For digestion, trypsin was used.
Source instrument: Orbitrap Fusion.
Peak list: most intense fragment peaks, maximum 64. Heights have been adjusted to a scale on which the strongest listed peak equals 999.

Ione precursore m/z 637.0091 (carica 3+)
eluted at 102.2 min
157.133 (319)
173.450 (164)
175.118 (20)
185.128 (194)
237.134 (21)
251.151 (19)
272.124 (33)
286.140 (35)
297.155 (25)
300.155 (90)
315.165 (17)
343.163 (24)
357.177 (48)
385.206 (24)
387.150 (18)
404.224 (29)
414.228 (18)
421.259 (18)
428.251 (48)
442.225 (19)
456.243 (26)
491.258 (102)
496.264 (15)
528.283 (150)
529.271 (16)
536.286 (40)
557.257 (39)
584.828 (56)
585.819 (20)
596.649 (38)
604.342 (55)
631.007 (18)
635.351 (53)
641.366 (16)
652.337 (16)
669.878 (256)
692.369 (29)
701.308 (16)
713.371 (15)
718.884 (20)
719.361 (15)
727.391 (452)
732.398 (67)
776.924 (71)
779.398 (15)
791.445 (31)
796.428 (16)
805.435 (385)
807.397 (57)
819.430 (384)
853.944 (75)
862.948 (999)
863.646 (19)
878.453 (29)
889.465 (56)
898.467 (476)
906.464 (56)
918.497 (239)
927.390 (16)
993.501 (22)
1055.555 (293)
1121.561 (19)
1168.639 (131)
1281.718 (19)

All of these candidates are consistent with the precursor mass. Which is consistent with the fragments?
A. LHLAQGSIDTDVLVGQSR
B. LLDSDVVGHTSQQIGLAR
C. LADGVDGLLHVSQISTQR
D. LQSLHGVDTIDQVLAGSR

LADGVDGLLHVSQISTQR, candidate C.

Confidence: confident, 99%
What each peak is: 175.118: y1+; 404.224: y3+; 491.258: y4+; 604.342: y5+; 732.398: y6+; 819.430: y7+; 918.497: y8+; 1055.555: y9+; 528.283: y9++; 1168.639: y10+; 584.828: y10++; 1281.718: y11+; 641.366: y11++; 669.878: y12++; 727.391: y13++; 776.924: y14++; 805.435: y15++; 862.948: y16++; 898.467: y17++; 185.128: b2+; 300.155: b3+; 357.177: b4+; 456.243: b5+; 496.264: b10++; 718.884: y13-NH3++; 796.428: y15-H2O++; 853.944: y16-H2O++; 889.465: y17-H2O++; 157.133: a2+; 428.251: a5+; 631.007: p-H2O+++; 237.134: int(HV); 251.151: int(LH); 272.124: int(DGV); 286.140: int(DGL); 297.155: int(VSQ-H2O); 315.165: int(VSQ); 343.163: int(ADGV); 385.206: int(VDGL); 387.150: int(DGVD)